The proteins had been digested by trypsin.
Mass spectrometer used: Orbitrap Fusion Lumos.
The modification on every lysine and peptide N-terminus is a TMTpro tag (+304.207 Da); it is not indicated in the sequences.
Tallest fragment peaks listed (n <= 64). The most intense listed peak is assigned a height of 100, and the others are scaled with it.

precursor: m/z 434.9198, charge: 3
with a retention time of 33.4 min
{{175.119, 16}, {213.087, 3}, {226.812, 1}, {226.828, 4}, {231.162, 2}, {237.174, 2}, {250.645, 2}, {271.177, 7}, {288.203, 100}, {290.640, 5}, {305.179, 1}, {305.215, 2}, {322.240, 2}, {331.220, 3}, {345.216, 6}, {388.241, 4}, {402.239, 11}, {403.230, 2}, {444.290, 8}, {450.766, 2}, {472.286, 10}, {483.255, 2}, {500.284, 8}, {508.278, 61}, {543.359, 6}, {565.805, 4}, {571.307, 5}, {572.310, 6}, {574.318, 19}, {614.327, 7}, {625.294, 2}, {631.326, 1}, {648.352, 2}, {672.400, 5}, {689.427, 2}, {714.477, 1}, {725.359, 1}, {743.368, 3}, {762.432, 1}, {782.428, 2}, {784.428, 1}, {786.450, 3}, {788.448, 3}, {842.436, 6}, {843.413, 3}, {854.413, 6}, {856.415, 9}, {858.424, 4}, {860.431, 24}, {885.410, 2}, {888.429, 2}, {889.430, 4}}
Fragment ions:
175.12 y1+
288.20 y2+
403.23 y3+
500.28 y4+
250.65 y4++
614.33 y5+
743.37 y6+
842.44 y7+
231.16 b1++
689.43 b3+
345.22 b3++
402.24 b4++
450.77 b5++
508.28 b6++
271.18 y2-NH3+
483.26 y4-NH3+
725.36 y6-H2O+
543.36 b2-NH3+
672.40 b3-NH3+
786.45 b4-NH3+
213.09 int. PD
305.22 tag ion
ID: RVENPDLR
Confidence: 99%
PTMs: only the fixed ones | Bonds covered: 7 of 7 | Precursor neutral mass: 1301.738 Da | Order not fixed by the main ion series: none